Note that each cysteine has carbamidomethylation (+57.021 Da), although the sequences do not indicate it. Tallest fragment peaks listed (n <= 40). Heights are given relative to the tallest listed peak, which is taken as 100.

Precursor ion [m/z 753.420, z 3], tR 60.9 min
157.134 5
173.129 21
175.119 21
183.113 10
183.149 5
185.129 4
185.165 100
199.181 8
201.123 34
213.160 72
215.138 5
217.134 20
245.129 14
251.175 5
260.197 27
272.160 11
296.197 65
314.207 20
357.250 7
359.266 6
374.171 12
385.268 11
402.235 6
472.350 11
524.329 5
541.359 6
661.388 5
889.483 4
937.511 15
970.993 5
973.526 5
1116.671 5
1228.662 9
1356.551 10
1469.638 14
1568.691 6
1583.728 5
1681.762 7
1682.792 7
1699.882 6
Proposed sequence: ISLAPFEFGYAVTLAHPIRR, 90%
Formula: C107H164N28O26
Calculated monoisotopic mass: 2257.2372 Da
Intensity explained: 38%
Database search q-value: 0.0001
Residues whose order the peaks leave open: I1-S2, P5-H16, P17-R19
Peaks accounted for: 175.119 -> y(1) +R, 541.359 -> y(4) +PIR, 937.511 -> y(16) 2+, 201.123 -> b(2) +IS, 314.207 -> b(3) +L, 524.329 -> y(4)-NH3, 661.388 -> y(5)-NH3, 1116.671 -> y(10)-NH3, 183.113 -> b(2)-H2O, 296.197 -> b(3)-H2O, 1699.882 -> b(16)-H2O, 173.129 -> a(2), 272.160 -> int(SLA), 374.171 -> int(PFE)

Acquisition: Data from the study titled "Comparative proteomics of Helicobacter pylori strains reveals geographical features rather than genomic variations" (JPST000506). Conditions of this sample: organism: Helicobacter pylori. Proteins were cut into peptides with trypsin.